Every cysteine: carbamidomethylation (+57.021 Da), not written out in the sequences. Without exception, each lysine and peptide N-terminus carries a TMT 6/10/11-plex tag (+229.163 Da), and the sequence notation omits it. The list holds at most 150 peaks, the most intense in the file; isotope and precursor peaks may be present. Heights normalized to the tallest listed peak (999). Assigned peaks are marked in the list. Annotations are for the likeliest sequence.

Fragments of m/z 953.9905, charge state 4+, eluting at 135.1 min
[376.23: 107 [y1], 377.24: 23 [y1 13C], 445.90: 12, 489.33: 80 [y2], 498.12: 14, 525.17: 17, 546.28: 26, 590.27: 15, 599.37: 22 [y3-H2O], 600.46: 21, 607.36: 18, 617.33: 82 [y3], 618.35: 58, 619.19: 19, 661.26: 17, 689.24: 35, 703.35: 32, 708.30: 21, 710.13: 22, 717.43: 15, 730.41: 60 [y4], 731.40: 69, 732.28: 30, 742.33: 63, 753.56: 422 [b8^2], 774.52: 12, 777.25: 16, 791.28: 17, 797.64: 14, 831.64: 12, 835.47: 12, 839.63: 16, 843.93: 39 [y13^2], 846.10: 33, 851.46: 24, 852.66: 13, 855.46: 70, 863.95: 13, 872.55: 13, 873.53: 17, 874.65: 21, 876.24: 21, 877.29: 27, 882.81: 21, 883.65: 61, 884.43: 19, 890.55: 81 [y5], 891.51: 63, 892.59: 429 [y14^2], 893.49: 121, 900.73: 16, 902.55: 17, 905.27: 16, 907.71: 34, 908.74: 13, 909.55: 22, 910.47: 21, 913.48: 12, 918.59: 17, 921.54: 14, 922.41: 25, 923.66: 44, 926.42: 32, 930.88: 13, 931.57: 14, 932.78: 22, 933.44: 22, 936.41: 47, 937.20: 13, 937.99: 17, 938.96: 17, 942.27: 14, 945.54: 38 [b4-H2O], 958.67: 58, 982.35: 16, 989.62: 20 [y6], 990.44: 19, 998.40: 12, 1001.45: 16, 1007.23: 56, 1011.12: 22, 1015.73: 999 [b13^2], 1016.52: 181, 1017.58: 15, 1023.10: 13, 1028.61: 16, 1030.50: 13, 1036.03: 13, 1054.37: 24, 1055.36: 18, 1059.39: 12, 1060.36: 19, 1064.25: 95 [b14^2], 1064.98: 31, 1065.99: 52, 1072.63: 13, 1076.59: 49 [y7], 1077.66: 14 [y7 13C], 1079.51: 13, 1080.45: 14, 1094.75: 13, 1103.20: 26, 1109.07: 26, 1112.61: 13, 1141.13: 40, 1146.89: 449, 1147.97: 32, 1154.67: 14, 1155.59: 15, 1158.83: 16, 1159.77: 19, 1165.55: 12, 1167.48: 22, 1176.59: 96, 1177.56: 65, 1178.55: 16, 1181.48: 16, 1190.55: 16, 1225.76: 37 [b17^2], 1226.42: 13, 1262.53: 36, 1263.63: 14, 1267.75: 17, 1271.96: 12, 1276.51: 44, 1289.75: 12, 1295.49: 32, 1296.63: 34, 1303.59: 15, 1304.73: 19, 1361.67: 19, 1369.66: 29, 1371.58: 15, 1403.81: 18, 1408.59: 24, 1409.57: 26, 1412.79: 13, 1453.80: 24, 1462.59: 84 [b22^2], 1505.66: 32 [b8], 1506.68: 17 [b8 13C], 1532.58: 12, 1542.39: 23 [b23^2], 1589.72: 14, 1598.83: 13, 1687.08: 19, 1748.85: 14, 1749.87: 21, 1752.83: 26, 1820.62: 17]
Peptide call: KNDFYSYEPPSENPPPETGESVCLQLK
P(correct): 99%
Modified residues: only the fixed ones
Molecular formula: C162[13C]12H265N36[15N]3O54S
Calculated mass: 3811.9223 Da
Backbone bonds with an ion: 11 of 26
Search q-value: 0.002
Stretches of unproven order: K1-E8, P9-N13, P15-E17, T18-E20

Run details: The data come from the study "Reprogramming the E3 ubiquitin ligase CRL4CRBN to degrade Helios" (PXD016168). Species sampled: Homo sapiens. Sample conditions: run type: fraction series; strain: Jurkat; material: cells; health: T-cell acute lymphoblastic leukemia cell line; time: 4 hours; tmt channels: vehicle (DMSO) x3, ALV1 1 µM, ALV2 1 µM; fraction: 6. Protein cleavage by trypsin. For these measurements the instrument was Orbitrap Fusion Lumos and fragmentation was done by CID. Fragment masses are of low resolution, good to about 0.5 m/z.